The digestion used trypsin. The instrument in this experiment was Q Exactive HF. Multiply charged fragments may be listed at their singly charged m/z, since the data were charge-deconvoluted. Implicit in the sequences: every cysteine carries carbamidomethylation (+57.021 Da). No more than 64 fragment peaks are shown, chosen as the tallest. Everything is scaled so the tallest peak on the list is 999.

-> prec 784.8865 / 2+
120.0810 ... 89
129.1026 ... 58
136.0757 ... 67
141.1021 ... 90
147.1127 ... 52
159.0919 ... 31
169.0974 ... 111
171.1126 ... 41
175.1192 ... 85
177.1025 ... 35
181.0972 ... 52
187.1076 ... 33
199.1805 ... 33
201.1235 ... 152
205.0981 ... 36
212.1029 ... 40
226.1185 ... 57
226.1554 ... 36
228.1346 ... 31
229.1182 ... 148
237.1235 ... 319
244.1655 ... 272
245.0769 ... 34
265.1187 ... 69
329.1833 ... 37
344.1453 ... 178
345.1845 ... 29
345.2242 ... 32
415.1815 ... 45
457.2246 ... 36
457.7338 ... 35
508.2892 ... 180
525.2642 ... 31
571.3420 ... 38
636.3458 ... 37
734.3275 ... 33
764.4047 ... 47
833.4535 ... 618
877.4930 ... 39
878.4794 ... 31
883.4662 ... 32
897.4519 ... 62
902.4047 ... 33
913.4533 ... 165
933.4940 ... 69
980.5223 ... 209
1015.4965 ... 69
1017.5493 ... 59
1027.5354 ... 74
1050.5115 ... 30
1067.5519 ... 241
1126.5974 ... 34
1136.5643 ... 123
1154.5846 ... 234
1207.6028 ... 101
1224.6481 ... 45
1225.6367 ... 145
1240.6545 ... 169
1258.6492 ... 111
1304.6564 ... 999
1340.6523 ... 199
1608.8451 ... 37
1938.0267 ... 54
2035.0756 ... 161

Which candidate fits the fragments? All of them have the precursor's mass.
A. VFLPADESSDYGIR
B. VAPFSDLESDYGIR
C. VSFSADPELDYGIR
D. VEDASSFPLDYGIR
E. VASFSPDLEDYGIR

D, namely VEDASSFPLDYGIR.

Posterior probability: 99%
Fragment assignments: 120.08 (F immonium) | 136.08 (Y immonium) | 171.11 (int GI) | 175.12 (y1) | 201.12 (a2) | 229.12 (b2) | 245.08 (int ED) | 344.15 (b3) | 345.22 (y3) | 415.18 (b4) | 508.29 (y4) | 833.45 (y7) | 980.52 (y8) | 1067.55 (y9) | 1136.56 (y10-H2O) | 1154.58 (y10) | 1207.60 (y11-H2O) | 1340.65 (y12)